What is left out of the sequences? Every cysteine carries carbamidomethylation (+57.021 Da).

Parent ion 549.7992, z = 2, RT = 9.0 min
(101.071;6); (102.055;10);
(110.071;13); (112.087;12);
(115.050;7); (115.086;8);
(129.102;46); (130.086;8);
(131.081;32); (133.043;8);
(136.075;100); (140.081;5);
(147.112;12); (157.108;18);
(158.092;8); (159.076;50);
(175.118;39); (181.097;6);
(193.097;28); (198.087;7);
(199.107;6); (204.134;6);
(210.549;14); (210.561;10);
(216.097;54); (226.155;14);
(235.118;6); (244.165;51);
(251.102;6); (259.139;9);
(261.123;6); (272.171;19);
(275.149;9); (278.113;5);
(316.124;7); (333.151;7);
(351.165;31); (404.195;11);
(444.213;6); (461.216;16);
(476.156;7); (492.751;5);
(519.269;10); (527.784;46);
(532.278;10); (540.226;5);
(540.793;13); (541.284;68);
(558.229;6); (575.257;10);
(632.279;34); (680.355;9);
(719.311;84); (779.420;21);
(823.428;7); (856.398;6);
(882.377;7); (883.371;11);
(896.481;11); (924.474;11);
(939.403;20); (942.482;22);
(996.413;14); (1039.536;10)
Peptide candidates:
- RYVTTTTTR	0.99
Mods: none
Chemical formula: C46H79N15O16
Calculated mass: 1097.5829 Da
Mass error: +0.8 ppm
Cleavages seen: 5 of 8
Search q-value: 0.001
Protein match: Nesprin-1-like (LOC116308019, A0A6P8J3K3)
Position in protein: 2918-2926
Measured neutral mass: 1097.584 Da
Residues whose order the peaks leave open: none
Matched peaks:
(101.071;6) ?; (102.055;10) ?;
(110.071;13) ?; (112.087;12) Imm-R-NH3;
(115.050;7) ?; (115.086;8) ?;
(129.102;46) ?; (130.086;8) ?;
(131.081;32) ?; (133.043;8) ?;
(136.075;100) Imm-Y; (140.081;5) ?;
(147.112;12) ?; (157.108;18) y1-H2O;
(158.092;8) y1-NH3; (159.076;50) ?;
(175.118;39) y1; (181.097;6) ?;
(193.097;28) ?; (198.087;7) ?;
(199.107;6) ?; (204.134;6) ?;
(210.549;14) ?; (210.561;10) ?;
(216.097;54) ?; (226.155;14) ?;
(235.118;6) ?; (244.165;51) ?;
(251.102;6) ?; (259.139;9) y2-NH3;
(261.123;6) ?; (272.171;19) ?;
(275.149;9) ?; (278.113;5) ?;
(316.124;7) ?; (333.151;7) ?;
(351.165;31) ?; (404.195;11) ?;
(444.213;6) ?; (461.216;16) ?;
(476.156;7) ?; (492.751;5) ?;
(519.269;10) ?; (527.784;46) ?;
(532.278;10) ?; (540.226;5) ?;
(540.793;13) p-H2O++; (541.284;68) p-NH3++;
(558.229;6) ?; (575.257;10) ?;
(632.279;34) ?; (680.355;9) y6;
(719.311;84) ?; (779.420;21) y7;
(823.428;7) b7; (856.398;6) ?;
(882.377;7) ?; (883.371;11) ?;
(896.481;11) a8; (924.474;11) b8;
(939.403;20) ?; (942.482;22) y8;
(996.413;14) ?; (1039.536;10) ?

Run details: Source species: Actinia fragacea. Sample details: material: nematocysts; extract: SDT buffer protein extract, trypsin digest. Digestion: trypsin. Note that the instrument was Q Exactive HF.